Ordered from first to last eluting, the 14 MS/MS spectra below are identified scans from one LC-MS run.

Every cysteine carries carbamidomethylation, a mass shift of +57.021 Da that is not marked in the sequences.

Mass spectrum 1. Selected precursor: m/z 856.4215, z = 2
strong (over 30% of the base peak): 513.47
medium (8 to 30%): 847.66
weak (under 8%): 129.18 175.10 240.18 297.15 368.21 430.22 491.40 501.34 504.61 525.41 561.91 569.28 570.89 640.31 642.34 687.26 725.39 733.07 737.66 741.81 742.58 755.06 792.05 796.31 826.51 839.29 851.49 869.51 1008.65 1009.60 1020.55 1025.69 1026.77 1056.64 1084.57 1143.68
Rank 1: EQGAGEDPATVRPTQR, probability 0.90
Ions assigned:
m/z 513.47: y9 2+
m/z 847.66: precursor-H2O 2+
m/z 175.10: y1
m/z 792.05: y15 2+
m/z 504.61: y9-H2O 2+
m/z 1025.69: y9
m/z 501.34: y4
m/z 1008.65: y9-NH3
m/z 570.89: y10 2+
m/z 297.15: b3-H2O
m/z 1009.60: y9-NH3 M+1
m/z 1026.77: y9 M+1

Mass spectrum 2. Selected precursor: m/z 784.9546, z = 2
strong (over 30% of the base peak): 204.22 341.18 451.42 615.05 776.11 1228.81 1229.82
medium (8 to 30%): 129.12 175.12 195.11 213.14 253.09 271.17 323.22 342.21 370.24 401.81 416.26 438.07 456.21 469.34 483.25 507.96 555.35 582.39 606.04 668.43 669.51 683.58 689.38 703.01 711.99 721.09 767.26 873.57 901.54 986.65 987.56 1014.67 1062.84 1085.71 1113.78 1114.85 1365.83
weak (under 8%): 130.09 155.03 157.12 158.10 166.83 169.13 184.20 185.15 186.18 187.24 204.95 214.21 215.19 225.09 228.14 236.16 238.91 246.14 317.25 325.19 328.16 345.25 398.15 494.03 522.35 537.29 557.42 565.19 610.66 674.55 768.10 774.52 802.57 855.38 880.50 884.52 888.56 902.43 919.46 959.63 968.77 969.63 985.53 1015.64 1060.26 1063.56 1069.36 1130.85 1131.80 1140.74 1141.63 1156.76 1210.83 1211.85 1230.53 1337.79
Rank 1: AIRPGGHLVIVDHGK, probability 0.99
Ions assigned:
m/z 341.18: y3
m/z 1228.81: y12 or b12
m/z 776.11: precursor-H2O 2+
m/z 451.42: b9 2+
m/z 615.05: y12 2+ or b12 2+
m/z 204.22: y2
m/z 456.21: y4
m/z 711.99: b14 2+
m/z 401.81: b8 2+
m/z 1113.78: b11
m/z 507.96: b10 2+
m/z 129.12: y1-H2O
m/z 555.35: y5
m/z 1085.71: a11
m/z 1014.67: b10
m/z 986.65: a10
m/z 668.43: y6
m/z 901.54: b9
m/z 873.57: a9
m/z 683.58: b13 2+
m/z 689.38: b7
m/z 323.22: b3-H2O or y3-H2O
m/z 1114.85: b11 M+1
m/z 1365.83: b13
m/z 606.04: y12-H2O 2+ or b12-H2O 2+
m/z 157.12: a2
m/z 187.24: y2-NH3
m/z 186.18: y2-H2O
m/z 802.57: b8
m/z 1015.64: b10 M+1
m/z 902.43: b9 M+1
m/z 537.29: y5-H2O
m/z 185.15: b2
m/z 774.52: a8
m/z 884.52: b9-NH3
m/z 880.50: y8
m/z 1337.79: a13

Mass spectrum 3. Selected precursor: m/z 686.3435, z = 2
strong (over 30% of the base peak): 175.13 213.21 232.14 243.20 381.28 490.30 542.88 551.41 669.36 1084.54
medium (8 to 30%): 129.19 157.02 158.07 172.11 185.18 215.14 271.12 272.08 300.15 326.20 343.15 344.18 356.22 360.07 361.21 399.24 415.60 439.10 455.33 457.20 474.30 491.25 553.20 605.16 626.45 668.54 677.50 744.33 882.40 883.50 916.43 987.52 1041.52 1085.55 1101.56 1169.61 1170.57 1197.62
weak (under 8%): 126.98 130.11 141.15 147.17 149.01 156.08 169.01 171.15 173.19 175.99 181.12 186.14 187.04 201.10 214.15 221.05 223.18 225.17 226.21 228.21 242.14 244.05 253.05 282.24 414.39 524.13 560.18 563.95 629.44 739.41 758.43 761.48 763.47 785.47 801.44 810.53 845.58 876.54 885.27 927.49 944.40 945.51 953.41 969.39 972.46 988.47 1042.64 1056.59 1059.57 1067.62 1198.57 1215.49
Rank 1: GGGVPAGDRDAMLR, probability 0.99
Ions assigned:
m/z 175.13: y1
m/z 243.20: a4
m/z 542.88: b12 2+
m/z 1084.54: b12
m/z 551.41: y10 2+
m/z 490.30: y4
m/z 677.50: precursor-H2O 2+
m/z 271.12: b4
m/z 882.40: b10
m/z 1169.61: a13
m/z 1085.55: b12 M+1
m/z 987.52: y9-NH3
m/z 916.43: y8-NH3
m/z 172.11: b3
m/z 158.07: y1-NH3
m/z 1101.56: y10
m/z 1197.62: b13
m/z 883.50: b10 M+1
m/z 491.25: y4 M+1
m/z 439.10: b6 or y7 2+
m/z 744.33: y6-NH3
m/z 761.48: y6
m/z 629.44: y12 2+
m/z 253.05: b4-H2O
m/z 739.41: a9
m/z 1198.57: b13 M+1
m/z 876.54: y7
m/z 953.41: b11
m/z 988.47: y9-NH3 M+1

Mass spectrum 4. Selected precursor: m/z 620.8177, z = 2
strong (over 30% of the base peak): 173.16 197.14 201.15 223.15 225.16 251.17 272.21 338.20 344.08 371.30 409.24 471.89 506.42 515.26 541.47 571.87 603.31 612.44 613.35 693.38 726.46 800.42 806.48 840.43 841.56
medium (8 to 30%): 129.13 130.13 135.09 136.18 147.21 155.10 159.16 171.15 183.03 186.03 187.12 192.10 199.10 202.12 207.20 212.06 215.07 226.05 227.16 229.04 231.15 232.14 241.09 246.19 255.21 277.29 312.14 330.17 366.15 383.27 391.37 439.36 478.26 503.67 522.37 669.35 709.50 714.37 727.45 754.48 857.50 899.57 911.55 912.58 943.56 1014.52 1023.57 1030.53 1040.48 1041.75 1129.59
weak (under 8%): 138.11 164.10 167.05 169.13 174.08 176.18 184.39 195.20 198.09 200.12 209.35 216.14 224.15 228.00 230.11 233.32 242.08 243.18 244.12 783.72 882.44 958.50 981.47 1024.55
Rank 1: AEEANNAGLVPR, probability 0.99
Ions assigned:
m/z 201.15: b2
m/z 272.21: y2
m/z 612.44: y6
m/z 541.47: y5
m/z 515.26: b5
m/z 173.16: a2
m/z 371.30: y3
m/z 726.46: y7
m/z 840.43: y8
m/z 330.17: b3
m/z 255.21: y2-NH3
m/z 911.55: y9
m/z 1040.48: y10
m/z 727.45: y7 M+1
m/z 183.03: b2-H2O
m/z 383.27: b4-H2O
m/z 312.14: b3-H2O
m/z 1023.57: y10-NH3

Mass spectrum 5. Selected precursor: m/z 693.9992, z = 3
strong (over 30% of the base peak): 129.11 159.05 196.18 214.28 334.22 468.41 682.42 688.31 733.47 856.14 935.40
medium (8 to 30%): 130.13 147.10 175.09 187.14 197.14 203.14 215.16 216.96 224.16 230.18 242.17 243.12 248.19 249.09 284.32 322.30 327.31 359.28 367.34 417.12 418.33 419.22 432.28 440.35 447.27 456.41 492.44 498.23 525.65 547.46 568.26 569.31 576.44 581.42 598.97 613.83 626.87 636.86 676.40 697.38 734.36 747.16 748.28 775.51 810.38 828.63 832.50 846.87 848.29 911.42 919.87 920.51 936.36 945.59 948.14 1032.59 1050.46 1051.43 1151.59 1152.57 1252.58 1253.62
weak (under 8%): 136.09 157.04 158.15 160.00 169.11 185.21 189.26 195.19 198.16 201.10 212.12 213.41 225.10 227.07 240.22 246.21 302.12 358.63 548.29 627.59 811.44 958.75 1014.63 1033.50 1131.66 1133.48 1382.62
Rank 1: QIKSEIETTDSDWDREK, probability 0.99
Ions assigned:
m/z 159.05: imm(W)
m/z 688.31: precursor-H2O 3+
m/z 129.11: y1-H2O
m/z 935.40: y7
m/z 682.42: b6-NH3 or y11-H2O 2+
m/z 733.47: y5
m/z 214.28: a2
m/z 468.41: y7 2+
m/z 856.14: y14 2+
m/z 547.46: y4
m/z 367.34: y5 2+
m/z 1050.46: y8
m/z 432.28: y3
m/z 418.33: y10 3+
m/z 848.29: y6
m/z 919.87: y15 2+
m/z 1151.59: y9
m/z 936.36: y7 M+1
m/z 224.16: b2-H2O
m/z 1252.58: y10
m/z 569.31: b5-NH3
m/z 456.41: b8-H2O 2+
m/z 626.87: y10 2+
m/z 525.65: y8 2+
m/z 147.10: y1
m/z 1051.43: y8 M+1
m/z 440.35: b4-NH3
m/z 576.44: y9 2+
m/z 810.38: b7-H2O
m/z 734.36: y5 M+1
m/z 242.17: b2
m/z 1152.57: y9 M+1
m/z 1253.62: y10 M+1
m/z 613.83: y15 3+
m/z 828.63: b7
m/z 548.29: y4 M+1
m/z 1133.48: y9-H2O

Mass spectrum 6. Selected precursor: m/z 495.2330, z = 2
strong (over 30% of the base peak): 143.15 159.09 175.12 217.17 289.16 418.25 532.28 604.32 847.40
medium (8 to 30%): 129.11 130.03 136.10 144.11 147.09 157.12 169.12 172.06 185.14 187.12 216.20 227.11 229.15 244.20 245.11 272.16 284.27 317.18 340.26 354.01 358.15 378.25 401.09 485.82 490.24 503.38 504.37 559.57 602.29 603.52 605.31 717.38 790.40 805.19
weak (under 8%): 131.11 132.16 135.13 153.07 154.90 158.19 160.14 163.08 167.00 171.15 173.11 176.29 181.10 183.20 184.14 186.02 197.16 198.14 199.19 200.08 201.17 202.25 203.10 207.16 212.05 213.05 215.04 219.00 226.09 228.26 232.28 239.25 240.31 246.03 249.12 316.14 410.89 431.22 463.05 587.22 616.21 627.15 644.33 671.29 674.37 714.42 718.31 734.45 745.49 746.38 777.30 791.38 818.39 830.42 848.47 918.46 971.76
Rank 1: AAGWWENR, probability 0.99
Ions assigned:
m/z 604.32: y4
m/z 143.15: b2
m/z 159.09: imm(W)
m/z 847.40: y6
m/z 289.16: y2
m/z 418.25: y3
m/z 175.12: y1
m/z 605.31: y4 M+1
m/z 172.06: a3
m/z 272.16: y2-NH3
m/z 790.40: y5
m/z 157.12: y1-H2O
m/z 830.42: y6-NH3
m/z 918.46: y7
m/z 848.47: y6 M+1
m/z 791.38: y5 M+1

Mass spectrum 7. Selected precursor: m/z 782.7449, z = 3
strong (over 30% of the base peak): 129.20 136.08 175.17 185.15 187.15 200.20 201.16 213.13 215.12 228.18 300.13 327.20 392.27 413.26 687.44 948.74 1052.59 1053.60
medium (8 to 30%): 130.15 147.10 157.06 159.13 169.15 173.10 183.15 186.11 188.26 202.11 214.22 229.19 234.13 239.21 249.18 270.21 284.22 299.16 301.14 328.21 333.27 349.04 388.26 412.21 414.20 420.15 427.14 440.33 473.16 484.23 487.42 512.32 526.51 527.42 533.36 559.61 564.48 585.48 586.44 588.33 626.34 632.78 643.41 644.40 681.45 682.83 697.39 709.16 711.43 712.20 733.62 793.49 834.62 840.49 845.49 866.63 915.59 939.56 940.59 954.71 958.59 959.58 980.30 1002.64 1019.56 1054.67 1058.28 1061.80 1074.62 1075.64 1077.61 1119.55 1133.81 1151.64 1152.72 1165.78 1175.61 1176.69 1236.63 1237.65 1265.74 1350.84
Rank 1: VINIASNFALQGVANHAAYSASK, probability 0.99
Ions assigned:
m/z 185.15: a2
m/z 327.20: b3
m/z 213.13: b2
m/z 392.27: y4
m/z 136.08: imm(Y)
m/z 129.20: y1-H2O
m/z 1175.61: y12
m/z 147.10: y1
m/z 626.34: y6
m/z 697.39: y7
m/z 1176.69: y12 M+1
m/z 586.44: b11 2+
m/z 1019.56: y10
m/z 709.16: y14 2+
m/z 440.33: b4
m/z 234.13: y2
m/z 588.33: y12 2+

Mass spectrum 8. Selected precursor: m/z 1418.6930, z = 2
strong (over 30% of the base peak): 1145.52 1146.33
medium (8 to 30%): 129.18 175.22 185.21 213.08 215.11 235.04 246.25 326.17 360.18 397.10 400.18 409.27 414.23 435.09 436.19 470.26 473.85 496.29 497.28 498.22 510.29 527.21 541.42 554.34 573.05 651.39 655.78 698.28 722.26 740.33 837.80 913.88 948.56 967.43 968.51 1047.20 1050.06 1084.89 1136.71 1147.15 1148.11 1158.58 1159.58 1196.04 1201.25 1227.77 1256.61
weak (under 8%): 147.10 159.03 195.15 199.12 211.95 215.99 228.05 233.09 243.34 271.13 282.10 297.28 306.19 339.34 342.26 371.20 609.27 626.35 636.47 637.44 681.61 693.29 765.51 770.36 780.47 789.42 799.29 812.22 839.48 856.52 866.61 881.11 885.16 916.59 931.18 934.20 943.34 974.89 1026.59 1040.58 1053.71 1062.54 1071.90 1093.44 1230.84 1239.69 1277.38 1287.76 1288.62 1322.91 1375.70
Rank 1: LVLGGNNAGSGTGFGTFKPSEFSDSYVK, probability 0.90
Ions assigned:
m/z 496.29: y4
m/z 185.21: a2
m/z 129.18: y1-H2O
m/z 1158.58: y10
m/z 698.28: y6
m/z 246.25: y2
m/z 326.17: b3
m/z 213.08: b2
m/z 409.27: y3
m/z 554.34: b6
m/z 722.26: b8-NH3
m/z 1227.77: y24 2+ or b14-H2O
m/z 651.39: b7-NH3
m/z 147.10: y1
m/z 866.61: b10-NH3
m/z 195.15: b2-H2O
m/z 1375.70: a16

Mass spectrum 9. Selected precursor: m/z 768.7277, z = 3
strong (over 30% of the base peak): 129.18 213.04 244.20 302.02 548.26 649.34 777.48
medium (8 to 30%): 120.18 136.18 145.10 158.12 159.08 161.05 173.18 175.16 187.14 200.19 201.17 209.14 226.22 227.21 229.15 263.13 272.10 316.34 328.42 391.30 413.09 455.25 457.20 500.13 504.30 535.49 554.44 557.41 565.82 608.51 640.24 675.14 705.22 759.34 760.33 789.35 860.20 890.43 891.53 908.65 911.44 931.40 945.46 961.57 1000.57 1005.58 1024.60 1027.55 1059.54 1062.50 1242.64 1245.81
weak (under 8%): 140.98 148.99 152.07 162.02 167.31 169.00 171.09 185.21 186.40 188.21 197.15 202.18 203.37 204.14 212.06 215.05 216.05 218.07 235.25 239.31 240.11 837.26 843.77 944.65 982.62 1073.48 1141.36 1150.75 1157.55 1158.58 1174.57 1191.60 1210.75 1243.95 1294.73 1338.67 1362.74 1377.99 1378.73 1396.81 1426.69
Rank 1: GMLLAAEKLDAETALQTGMANR, probability 0.99
Ions assigned:
m/z 548.26: y5
m/z 649.34: y6
m/z 777.48: y7
m/z 302.02: b3
m/z 760.33: y7-NH3
m/z 961.57: y9
m/z 175.16: y1
m/z 557.41: b6 or b11 2+
m/z 759.34: y7-H2O
m/z 1024.60: b10-H2O
m/z 890.43: y8
m/z 161.05: a2
m/z 158.12: y1-NH3
m/z 945.46: y18 2+
m/z 145.10: y2 2+
m/z 1062.50: y10
m/z 1242.64: b12
m/z 1174.57: y11-NH3
m/z 171.09: b2-H2O
m/z 1191.60: y11
m/z 1396.81: b14-H2O

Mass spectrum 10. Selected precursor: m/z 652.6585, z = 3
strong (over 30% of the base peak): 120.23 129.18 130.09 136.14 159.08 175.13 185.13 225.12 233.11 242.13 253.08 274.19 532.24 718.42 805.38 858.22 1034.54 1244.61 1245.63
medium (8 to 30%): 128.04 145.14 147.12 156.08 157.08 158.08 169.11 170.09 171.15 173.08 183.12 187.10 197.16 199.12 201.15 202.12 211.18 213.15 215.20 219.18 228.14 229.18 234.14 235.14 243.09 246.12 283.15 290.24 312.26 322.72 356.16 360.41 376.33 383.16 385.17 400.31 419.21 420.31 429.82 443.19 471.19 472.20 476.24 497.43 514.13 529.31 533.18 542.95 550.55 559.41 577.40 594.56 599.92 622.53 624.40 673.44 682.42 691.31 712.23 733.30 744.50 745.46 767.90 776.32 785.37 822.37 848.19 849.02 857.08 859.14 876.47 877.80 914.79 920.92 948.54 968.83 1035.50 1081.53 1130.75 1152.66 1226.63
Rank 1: GAIAFDHPLSAASWIEDR, probability 0.99
Ions assigned:
m/z 175.13: y1
m/z 1244.61: y11
m/z 159.08: imm(W)
m/z 532.24: y4
m/z 858.22: y15 2+
m/z 805.38: y6
m/z 1245.63: y11 M+1
m/z 120.23: imm(F)
m/z 129.18: b2
m/z 242.13: b3
m/z 718.42: y5
m/z 1034.54: y9
m/z 419.21: y3
m/z 290.24: y2
m/z 157.08: y1-H2O or b4 2+
m/z 876.47: y7
m/z 691.31: y12 2+
m/z 822.37: y14 2+
m/z 1035.50: y9 M+1

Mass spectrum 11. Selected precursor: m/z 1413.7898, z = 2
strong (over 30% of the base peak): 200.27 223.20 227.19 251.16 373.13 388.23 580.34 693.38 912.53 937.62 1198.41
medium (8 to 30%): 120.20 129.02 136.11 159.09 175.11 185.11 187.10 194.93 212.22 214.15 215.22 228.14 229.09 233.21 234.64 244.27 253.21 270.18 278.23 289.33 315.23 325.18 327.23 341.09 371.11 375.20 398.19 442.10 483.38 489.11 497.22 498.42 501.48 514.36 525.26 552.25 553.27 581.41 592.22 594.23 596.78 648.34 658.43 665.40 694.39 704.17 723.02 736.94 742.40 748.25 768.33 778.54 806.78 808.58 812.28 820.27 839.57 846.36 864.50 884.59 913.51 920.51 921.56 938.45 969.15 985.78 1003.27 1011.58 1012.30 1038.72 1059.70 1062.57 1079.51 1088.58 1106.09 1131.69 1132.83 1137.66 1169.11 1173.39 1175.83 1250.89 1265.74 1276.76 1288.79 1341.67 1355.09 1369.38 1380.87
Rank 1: HISELIGNTPLVQLNSVVPEGAGLVAAK, probability 0.90
Ions assigned:
m/z 912.53: y10
m/z 251.16: b2
m/z 693.38: b6
m/z 200.27: y2-H2O
m/z 580.34: b5
m/z 388.23: y4
m/z 223.20: a2
m/z 483.38: y5-H2O
m/z 665.40: a6
m/z 552.25: a5
m/z 1011.58: y11
m/z 694.39: b6 M+1
m/z 233.21: b2-H2O
m/z 289.33: y3
m/z 846.36: b8-H2O
m/z 913.51: y10 M+1
m/z 1062.57: b10
m/z 501.48: y5
m/z 864.50: b8
m/z 1288.79: y26 2+

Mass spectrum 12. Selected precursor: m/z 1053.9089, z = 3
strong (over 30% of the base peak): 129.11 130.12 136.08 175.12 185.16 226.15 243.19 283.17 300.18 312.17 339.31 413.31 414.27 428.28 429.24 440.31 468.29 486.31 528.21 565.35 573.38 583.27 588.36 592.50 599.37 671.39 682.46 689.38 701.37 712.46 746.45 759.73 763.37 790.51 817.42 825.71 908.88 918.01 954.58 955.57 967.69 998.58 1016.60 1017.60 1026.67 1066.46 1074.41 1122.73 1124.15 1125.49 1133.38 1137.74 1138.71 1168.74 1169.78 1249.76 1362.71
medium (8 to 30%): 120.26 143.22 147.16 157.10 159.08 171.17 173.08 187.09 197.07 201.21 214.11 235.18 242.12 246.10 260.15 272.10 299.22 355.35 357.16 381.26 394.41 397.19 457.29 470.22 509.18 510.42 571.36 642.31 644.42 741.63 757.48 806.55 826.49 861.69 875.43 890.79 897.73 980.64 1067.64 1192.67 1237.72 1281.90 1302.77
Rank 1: LAEELGRPLSLIAESDLNDPRLITPRDR, probability 0.85; or GNKIDALLATLGGQTALNTAVALHENGVLER, probability 0.10
Ions assigned (best match):
m/z 1026.67: y8
m/z 175.12: y1
m/z 1066.46: b10
m/z 185.16: b2
m/z 682.46: b13 2+
m/z 790.51: b15 2+
m/z 157.10: a2 or y1-H2O
m/z 757.48: y6
m/z 644.42: y5
m/z 272.10: y2-H2O or y4 2+
m/z 1302.77: y23 2+

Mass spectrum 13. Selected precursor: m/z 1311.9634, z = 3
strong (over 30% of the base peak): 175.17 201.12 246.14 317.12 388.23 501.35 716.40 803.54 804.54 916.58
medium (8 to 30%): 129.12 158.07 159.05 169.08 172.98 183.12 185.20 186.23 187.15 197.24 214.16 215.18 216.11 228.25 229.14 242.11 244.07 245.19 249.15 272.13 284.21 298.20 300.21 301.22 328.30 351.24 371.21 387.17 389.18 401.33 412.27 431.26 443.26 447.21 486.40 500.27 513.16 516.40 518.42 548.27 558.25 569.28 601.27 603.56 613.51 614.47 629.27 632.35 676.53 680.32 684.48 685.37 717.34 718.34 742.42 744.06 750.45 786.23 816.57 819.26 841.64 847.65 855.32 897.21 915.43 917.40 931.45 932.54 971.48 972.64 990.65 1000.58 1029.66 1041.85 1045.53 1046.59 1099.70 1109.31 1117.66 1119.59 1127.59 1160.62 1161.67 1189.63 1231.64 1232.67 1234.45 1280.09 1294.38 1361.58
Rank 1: AEVTDDDGKPVATSIVTM[Oxidation]LGEAEIDEADEISSQIAAAR, probability 0.99
Ions assigned:
m/z 803.54: y8
m/z 388.23: y4
m/z 201.12: b2
m/z 501.35: y5
m/z 175.17: y1
m/z 916.58: y9
m/z 804.54: y8 M+1
m/z 246.14: y2
m/z 716.40: y7
m/z 317.12: y3
m/z 300.21: b3
m/z 1045.53: y10
m/z 371.21: y4-NH3
m/z 1160.62: y11
m/z 1231.64: y12
m/z 917.40: y9 M+1
m/z 629.27: y6
m/z 1046.59: y10 M+1
m/z 389.18: y4 M+1
m/z 717.34: y7 M+1
m/z 931.45: b9
m/z 1161.67: y11 M+1
m/z 1232.67: y12 M+1
m/z 229.14: y2-NH3
m/z 401.33: b4
m/z 1127.59: b11
m/z 750.45: b15 2+
m/z 183.12: b2-H2O

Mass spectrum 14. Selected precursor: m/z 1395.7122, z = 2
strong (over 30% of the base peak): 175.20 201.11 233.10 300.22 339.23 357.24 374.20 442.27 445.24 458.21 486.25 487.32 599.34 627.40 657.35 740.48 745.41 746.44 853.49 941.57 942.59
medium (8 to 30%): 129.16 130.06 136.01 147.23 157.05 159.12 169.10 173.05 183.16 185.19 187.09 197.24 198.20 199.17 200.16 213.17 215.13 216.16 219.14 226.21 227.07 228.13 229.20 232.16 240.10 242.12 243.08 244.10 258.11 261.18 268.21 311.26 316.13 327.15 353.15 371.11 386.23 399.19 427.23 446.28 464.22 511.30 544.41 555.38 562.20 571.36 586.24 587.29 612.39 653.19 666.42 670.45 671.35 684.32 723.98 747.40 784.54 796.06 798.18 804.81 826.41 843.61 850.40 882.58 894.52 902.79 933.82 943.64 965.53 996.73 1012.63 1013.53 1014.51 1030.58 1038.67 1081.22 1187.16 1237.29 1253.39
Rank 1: SGLSLDQIGAFEVNEAFAPVPMAWLK, probability 0.90
Ions assigned:
m/z 745.41: y6
m/z 941.57: y8
m/z 853.49: b9-H2O
m/z 458.21: b5
m/z 258.11: b3
m/z 446.28: y3
m/z 327.15: b4-H2O
m/z 159.12: imm(W)
m/z 684.32: b7-NH3
m/z 147.23: y1
m/z 240.10: b3-H2O
m/z 1012.63: y9

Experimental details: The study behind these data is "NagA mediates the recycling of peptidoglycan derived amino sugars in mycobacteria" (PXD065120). The sample originates from Mycolicibacterium smegmatis. Whole-cell proteomics of Mycobacterium smegmatis wild type and a nagA deletion mutant grown in 7H9 medium to mid-exponential phase. The study asks how loss of the GlcNAc-6-P deacetylase NagA changes cell wall related protein abundance. Sample conditions: material: whole cells; medium: Middlebrook 7H9; time: mid-exponential phase (OD600 0.8); genotype: wild type. The proteins were cleaved with trypsin. Acquisition instrument: Orbitrap Fusion. Fragment masses are of low resolution, good to about 0.5 m/z.